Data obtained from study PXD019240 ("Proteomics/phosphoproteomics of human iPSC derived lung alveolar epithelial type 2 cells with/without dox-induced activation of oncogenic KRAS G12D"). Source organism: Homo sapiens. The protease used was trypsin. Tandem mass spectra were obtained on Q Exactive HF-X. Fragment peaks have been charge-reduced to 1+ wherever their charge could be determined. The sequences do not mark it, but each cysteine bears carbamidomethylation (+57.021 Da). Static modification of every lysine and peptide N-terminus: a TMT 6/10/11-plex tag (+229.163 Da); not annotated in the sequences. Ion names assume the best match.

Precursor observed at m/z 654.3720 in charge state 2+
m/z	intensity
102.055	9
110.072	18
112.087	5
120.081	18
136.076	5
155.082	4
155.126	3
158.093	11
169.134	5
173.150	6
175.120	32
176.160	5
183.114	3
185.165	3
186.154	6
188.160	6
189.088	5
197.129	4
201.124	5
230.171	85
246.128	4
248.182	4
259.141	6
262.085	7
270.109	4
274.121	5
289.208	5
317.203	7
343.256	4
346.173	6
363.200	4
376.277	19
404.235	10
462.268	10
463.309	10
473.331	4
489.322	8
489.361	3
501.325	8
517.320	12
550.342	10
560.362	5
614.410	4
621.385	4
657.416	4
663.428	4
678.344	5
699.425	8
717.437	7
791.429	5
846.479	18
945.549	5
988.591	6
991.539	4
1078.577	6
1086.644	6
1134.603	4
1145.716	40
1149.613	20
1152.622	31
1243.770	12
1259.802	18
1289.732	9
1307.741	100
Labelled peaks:
175.120 y1
363.200 y3
462.268 y4
678.344 y6
791.429 y7
991.539 y9
317.203 b1
404.235 b2
517.320 b3
717.437 b5
846.479 b6
945.549 b7
158.093 y1-NH3
259.141 y2-NH3
346.173 y3-NH3
699.425 b5-H2O
289.208 a1
489.322 a3
1307.741 parent
102.055 E immonium
112.087 R-NH3 immonium
230.171 whole tag
Call: SSILSEVSTR 99%
Mods: only the fixed ones | Molecular formula: C52[13C]4H99N14[15N]O20 | Precursor error: -0.1 ppm | Explained intensity: 51% | Cleavages seen: 8 of 9 | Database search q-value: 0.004 | Precursor neutral mass: 1306.729 Da | Residues whose order the peaks leave open: S8-T9